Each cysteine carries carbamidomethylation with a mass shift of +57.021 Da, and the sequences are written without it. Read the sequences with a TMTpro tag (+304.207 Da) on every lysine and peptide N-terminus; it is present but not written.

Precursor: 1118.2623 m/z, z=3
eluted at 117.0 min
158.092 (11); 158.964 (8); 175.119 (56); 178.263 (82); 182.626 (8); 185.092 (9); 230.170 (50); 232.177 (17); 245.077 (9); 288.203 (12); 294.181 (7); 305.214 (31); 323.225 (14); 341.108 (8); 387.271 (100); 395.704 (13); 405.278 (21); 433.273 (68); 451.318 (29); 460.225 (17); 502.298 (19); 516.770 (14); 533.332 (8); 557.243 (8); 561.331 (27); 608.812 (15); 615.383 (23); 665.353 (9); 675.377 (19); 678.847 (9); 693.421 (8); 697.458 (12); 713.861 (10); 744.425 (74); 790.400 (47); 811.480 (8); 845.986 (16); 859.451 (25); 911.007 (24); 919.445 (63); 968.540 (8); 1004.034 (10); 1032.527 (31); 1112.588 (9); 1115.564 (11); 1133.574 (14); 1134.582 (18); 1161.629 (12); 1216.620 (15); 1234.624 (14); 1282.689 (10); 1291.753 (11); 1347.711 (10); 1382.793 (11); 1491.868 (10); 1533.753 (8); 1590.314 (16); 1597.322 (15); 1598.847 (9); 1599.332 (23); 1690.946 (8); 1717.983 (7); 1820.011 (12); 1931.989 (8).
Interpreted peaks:
- 158.092: y1-NH3
- 175.119: y1
- 245.077: internal-DE
- 288.203: y2
- 305.214: cleaved tag
- 387.271: y3
- 405.278: a1
- 433.273: b1
- 502.298: y4
- 533.332: a2
- 561.331: b2
- 615.383: y5
- 675.377: b3
- 744.425: y6
- 790.400: b4
- 845.986: y12 2+
- 859.451: y7
- 919.445: b5
- 1032.527: b6
- 1112.588: prec-NH3 3+
- 1115.564: b7-H2O
- 1133.574: b7
- 1134.582: b7 M+1
- 1216.620: b8-H2O
- 1234.624: b8
- 1291.753: y8
- 1347.711: b9
- 1491.868: y10
- 1820.011: y13
Top candidate: QQNDELTTLADEAQSLKDEIDVLR (prob. 0.99)
Elemental formula: C130[13C]14H240N34[15N]4O52 | Calculated monoisotopic mass: 3351.7655 Da | From protein: Protein Hook homolog 3 (Hook3, Q8BUK6) | Precursor neutral mass: 3351.765 Da | Order not fixed by the main ion series: A10-D11, A13-Q14, S15-L16

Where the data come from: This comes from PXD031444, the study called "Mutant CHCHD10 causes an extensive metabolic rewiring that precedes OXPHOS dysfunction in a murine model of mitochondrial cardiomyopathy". The sample analysed here came from Mus musculus. The sample: material: heart. Proteins were subjected to digestion with trypsin. Mass spectrometer Orbitrap Fusion Lumos, fragmentation HCD.